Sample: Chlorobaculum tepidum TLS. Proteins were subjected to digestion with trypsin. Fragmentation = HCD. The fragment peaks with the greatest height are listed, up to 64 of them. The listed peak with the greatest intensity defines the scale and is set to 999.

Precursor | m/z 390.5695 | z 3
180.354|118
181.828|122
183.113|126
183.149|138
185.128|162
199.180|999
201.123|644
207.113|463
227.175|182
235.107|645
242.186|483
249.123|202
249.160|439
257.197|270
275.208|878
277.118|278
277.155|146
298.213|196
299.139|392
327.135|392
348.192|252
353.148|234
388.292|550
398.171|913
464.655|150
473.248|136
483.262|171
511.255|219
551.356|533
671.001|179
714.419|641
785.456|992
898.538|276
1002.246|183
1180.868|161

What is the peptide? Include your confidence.
#1 ASLIAYYLKK [99%]

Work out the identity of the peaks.
* 275.208 = y2
* 388.292 = y3
* 551.356 = y4
* 714.419 = y5
* 785.456 = y6
* 898.538 = y7
* 257.197 = y2-H2O
* 298.213 = internal-LIA
* 348.192 = internal-IAY
* 398.171 = internal-AYY
* 511.255 = internal-IAYY